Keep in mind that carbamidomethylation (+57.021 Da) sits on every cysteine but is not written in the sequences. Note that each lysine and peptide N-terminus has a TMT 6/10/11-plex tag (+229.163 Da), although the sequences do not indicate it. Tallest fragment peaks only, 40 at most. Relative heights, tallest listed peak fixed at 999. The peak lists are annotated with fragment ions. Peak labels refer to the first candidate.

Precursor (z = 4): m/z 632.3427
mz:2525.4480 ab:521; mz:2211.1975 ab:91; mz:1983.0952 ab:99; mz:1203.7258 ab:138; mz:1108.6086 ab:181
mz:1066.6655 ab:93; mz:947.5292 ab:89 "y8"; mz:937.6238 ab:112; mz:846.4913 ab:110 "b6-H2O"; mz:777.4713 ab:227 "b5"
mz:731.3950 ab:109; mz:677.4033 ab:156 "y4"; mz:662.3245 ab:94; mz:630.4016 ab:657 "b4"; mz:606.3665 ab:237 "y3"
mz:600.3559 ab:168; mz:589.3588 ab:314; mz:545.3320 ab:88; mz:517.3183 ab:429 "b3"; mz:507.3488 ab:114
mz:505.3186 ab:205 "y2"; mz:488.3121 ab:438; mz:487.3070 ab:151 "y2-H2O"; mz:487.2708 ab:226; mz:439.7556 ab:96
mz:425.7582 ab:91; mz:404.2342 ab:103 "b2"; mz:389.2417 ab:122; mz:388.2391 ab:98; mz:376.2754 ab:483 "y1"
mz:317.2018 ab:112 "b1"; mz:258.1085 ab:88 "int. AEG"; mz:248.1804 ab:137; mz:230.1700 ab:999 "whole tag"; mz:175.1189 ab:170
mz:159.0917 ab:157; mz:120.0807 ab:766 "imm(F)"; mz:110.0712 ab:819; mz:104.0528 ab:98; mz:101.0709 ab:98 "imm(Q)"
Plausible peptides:
  SSLIFSTSQAEGAAGAAAATEK: 90%
Modifications: only the fixed ones | Formula: C103[13C]8H182N26[15N]2O38 | Calculated monoisotopic mass: 2525.3379 Da | Mass error: +1.5 ppm | Cleavages seen: 10 of 21 | Taxon: Homo sapiens | Measured neutral mass: 2525.342 Da

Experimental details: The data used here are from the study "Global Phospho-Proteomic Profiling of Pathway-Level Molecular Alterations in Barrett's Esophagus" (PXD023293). Source species: Homo sapiens. The sample was digested using trypsin. The instrument used was Q Exactive HF-X. These are deconvoluted peaks, so an ion of higher charge, the precursor included, can appear at its 1+ m/z.